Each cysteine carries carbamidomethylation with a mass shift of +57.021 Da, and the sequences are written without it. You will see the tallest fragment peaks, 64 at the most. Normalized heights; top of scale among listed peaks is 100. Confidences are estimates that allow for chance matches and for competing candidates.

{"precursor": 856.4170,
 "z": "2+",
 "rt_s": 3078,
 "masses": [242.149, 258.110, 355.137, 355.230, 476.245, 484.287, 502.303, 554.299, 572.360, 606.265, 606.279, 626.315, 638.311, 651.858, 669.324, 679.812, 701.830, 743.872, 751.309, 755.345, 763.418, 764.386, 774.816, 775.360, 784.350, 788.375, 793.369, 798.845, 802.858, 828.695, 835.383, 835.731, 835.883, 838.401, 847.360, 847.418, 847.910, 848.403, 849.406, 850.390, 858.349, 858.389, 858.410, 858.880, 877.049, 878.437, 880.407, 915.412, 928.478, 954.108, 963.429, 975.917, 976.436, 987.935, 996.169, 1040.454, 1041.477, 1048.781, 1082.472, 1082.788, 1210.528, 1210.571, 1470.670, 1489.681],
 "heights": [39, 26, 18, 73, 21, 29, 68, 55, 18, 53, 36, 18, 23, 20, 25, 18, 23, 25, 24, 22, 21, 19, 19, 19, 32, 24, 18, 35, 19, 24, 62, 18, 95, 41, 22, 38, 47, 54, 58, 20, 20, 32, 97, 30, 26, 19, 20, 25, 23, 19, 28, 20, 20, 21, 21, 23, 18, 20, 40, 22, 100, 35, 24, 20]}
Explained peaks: y6 = 554.299, y7 +N[Deamidated] = 669.324, y8 +D = 784.350, y12 = 1210.528, y14 +LF = 1470.670, b2 +QL = 242.149, b3 +L = 355.230, b4 +F = 502.303, b8 = 928.478, b4-H2O = 484.287
Sequence: QLLFPAEEDN[Deamidated]GAGPPR
Match probability: 0.75
Close rivals: none of these - 0.25
Neutral mass: 1710.819 Da

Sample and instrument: Biological source: Homo sapiens. The sample: material: esophagogastric junction tissue. Cleavage enzyme: trypsin. The experiment used autoflex as its mass spectrometer.